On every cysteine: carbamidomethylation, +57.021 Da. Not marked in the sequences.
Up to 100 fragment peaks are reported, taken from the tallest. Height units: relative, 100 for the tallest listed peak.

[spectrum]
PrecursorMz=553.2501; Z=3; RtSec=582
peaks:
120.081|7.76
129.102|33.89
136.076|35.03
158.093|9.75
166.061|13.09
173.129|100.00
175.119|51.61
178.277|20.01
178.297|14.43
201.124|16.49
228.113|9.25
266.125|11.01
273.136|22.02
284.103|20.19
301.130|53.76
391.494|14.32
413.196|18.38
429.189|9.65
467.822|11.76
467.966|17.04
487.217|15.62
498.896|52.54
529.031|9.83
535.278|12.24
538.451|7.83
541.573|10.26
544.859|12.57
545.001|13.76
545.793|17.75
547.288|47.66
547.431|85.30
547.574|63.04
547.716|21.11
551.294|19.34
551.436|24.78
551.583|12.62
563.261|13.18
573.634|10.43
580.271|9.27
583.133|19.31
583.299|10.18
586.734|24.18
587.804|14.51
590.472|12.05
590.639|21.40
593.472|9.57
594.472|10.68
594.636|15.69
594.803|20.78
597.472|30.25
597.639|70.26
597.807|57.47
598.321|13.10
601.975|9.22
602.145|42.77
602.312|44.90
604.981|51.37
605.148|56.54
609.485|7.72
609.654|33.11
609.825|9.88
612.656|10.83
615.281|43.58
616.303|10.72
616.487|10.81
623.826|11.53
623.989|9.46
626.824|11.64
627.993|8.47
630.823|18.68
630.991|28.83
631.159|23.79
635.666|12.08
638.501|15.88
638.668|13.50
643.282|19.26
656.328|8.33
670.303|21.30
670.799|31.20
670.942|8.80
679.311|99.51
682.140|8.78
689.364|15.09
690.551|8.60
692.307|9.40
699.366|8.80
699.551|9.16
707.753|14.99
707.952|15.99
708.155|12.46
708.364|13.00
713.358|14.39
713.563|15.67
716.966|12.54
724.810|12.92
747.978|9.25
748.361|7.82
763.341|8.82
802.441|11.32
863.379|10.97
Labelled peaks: immonium F (120.081) | immonium Y (136.076) | y1-NH3+ (158.093) | y1+ (175.119) | a2+ (273.136) | b2+ (301.130) | y6++ (413.196) | b3+ (429.189) | y12+++ (498.896) | precursor-NH3+++ (547.574) | y10++ (615.281) | y11-H2O++ (670.303) | y11-NH3++ (670.799) | y11++ (679.311)
Best candidate: YHQAFADRDYSER
Conf.: strong
Alternatives: none in contention
Mods: none
Formula: C72H100N22O24
Calculated monoisotopic mass: 1656.7281 Da
Precursor error: +0.2 ppm
Intensity explained: 24%
Protein: Tektin-4 (Tekt4, Q149S1)
Position in protein: 64-76
Protein's organism: Mus musculus
Neutral mass: 1656.728 Da

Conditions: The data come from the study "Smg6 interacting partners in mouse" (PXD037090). Material from Mus musculus was analysed. Conditions of this sample: material: chromatoid body from testis; genotype: control (Smg6 floxed, Ngn3-Cre negative); extract: DDX4 immunoprecipitation (chromatoid body isolation). The protease here was trypsin. Acquisition details: instrument LTQ Orbitrap Elite, fragmentation HCD.